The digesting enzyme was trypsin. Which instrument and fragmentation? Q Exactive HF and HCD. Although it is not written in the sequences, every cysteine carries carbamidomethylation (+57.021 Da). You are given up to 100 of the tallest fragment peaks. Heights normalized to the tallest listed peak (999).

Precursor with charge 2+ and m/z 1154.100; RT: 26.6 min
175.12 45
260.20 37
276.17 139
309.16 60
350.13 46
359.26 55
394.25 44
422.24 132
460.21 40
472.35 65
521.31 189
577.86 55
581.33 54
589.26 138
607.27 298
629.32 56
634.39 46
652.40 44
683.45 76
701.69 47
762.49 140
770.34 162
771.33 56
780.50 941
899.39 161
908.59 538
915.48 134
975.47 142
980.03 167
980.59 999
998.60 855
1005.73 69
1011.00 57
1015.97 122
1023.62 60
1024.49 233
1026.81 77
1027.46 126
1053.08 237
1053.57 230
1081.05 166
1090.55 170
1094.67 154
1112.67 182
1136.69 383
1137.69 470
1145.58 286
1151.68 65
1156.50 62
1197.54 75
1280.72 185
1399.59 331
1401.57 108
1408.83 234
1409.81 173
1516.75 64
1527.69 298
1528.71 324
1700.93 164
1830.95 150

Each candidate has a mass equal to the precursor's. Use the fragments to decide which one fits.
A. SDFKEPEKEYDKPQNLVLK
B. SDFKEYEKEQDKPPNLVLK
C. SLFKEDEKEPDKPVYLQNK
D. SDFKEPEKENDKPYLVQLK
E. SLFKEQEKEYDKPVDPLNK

Result: B, SDFKEYEKEQDKPPNLVLK. b and y ions with a match: 10 for A, 23 for B, 1 for C, 8 for D and 1 for E.

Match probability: 0.99
Annotated peaks: 780.50: y7; 908.59: y8; 1399.59: b11; 607.27: b5; 1527.69: b12; 1145.58: p-NH3++; 1053.08: y17++; 1408.83: y12; 1024.49: b17++; 521.31: internal PPNLV; 1280.72: y11; 1081.05: b18++; 1700.93: y14; 770.34: b6; 899.39: b7; 276.17: internal FK; 589.26: b5-H2O; 915.48: y15++; 422.24: internal PPNL; 1027.46: b8; 1015.97: b17-NH3++; 683.45: y6; 472.35: y4; 1151.68: y10; 1156.50: b9; 309.16: internal PPN; 1023.62: y9; 359.26: y3; 350.13: b3; 634.39: internal PPNLVL; 460.21: b4-H2O; 260.20: y2